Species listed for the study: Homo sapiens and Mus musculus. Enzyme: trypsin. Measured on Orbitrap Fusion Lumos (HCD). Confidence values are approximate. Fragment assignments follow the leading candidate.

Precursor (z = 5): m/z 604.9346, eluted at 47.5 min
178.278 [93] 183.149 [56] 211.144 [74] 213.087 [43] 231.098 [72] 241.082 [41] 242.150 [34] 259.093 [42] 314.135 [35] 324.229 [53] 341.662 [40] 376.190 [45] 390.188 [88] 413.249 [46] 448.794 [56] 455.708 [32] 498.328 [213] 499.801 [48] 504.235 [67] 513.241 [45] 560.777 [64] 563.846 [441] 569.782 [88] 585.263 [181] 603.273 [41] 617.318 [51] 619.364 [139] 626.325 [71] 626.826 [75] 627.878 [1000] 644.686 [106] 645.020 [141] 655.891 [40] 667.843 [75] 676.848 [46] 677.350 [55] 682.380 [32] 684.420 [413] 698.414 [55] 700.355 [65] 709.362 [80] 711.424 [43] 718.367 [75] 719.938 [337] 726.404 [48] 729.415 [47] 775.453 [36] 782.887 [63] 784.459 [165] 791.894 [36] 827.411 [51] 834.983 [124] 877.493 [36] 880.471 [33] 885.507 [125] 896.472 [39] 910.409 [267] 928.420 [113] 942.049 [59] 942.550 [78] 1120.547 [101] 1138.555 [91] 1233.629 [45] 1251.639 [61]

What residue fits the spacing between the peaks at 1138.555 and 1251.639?
The peaks are 113.084 apart, matching leucine or isoleucine (L/I) with residue mass 113.084.

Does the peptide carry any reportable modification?
No modification to report.

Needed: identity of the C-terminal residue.
Lysine [K].

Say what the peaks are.
y_10++ at 627.878, y_9++ at 563.846, y_11++ at 684.420, y_12++ at 719.938, b_8-H2O+ at 910.409, y_8++ at 498.328, b_5-H2O+ at 585.263, y_13++ at 784.459, y_10-NH3++ at 619.364, y_15++ at 885.507, y_14++ at 834.983, b_8+ at 928.420, b_10-H2O+ at 1120.547, b_10+ at 1138.555, b_7-H2O++ at 390.188, b_10++ at 569.782, y_16++ isotope at 942.550, b_12-H2O++ at 667.843, b_13-H2O++ at 718.367, b_11++ isotope at 626.826, internal PL at 211.144, a_2+ at 231.098, b_11++ at 626.325, b_9-H2O++ at 504.235, b_10-H2O++ at 560.777, b_14-H2O++ at 782.887, b_11+ at 1251.639, y_16++ at 942.049, internal PL-CO at 183.149, y_7++ at 448.794, y_18+++ at 698.414, b_12++ isotope at 677.350, internal PLI at 324.229, b_15++ at 827.411, b_11-H2O++ at 617.318, b_12++ at 676.848, b_9++ at 513.241, b_11-H2O+ at 1233.629, y_12-NH3++ at 711.424, b_2+ at 259.093, b_5+ at 603.273, b_2-H2O+ at 241.082, b_6-H2O++ at 341.662, y_13-H2O++ at 775.453, b_14++ at 791.894, internal LQ at 242.150, b_8-H2O++ at 455.708

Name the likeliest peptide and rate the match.
* EETSRPPMPLITTEALQMVQLRPVRK, probability 99%